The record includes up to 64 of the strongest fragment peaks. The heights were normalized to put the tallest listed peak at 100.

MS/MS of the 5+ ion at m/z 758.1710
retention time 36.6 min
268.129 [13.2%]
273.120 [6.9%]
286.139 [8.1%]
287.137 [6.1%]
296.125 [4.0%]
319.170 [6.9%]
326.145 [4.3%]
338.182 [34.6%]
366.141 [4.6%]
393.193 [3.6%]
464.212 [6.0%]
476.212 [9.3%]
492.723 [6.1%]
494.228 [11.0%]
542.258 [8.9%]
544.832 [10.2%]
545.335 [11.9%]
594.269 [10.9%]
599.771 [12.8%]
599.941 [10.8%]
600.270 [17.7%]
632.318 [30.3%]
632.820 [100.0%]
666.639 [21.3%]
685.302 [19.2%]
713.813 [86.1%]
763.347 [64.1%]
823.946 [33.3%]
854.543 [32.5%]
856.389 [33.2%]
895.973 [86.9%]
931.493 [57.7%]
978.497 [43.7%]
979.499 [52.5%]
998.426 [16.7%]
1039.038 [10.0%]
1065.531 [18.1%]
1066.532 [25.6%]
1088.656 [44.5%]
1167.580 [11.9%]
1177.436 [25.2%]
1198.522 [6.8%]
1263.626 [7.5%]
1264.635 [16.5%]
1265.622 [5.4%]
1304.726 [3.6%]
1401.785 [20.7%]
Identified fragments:
* 545.335 = y4
* 854.543 = y7
* 1088.656 = y9
* 544.832 = y9²⁺
* 1304.726 = y11
* 1401.785 = y12
* 823.946 = y15²⁺
* 895.973 = y17²⁺
* 931.493 = y18²⁺
* 1039.038 = y20²⁺
* 464.212 = b9²⁺
* 492.723 = b10²⁺
* 542.258 = b11²⁺
* 599.771 = b12²⁺
* 685.302 = b14²⁺
* 713.813 = b15²⁺
* 476.212 = b15³⁺
* 763.347 = b16²⁺
* 599.941 = b19³⁺
* 268.129 = int STP-H2O
* 273.120 = int GQS
* 286.139 = int STP
* 287.137 = int SQA
* 600.270 = b19³⁺+i
Shortlist:
1. NRGSGFGHNGVDGNGVGQSQAGSGSTPSEPHPVLEKLR (confidence 90%)
Matched intensity: 54%
Species: Mus musculus
Stretches of unproven order: N1-N9, G13-N14, G17-Q18, G22-S23, G24-T26, S28-E29, P30-H31, P32-L34, E35-R38

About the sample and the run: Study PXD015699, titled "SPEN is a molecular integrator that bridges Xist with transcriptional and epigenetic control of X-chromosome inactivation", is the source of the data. Derived from Mus musculus. The study asks how the Xist-binding protein SPEN mediates gene silencing during X-chromosome loss of activity in mouse embryos and embryonic stem cells. Proteomics after GFP-trap pull-down from nuclear extracts was used to identify protein partners of SPEN's SPOC domain. Experimental condition: material: nuclear extract; extract: GFP-trap immunoprecipitate. Peptides were generated by digestion with trypsin. Acquisition: HCD on Q Exactive HF-X.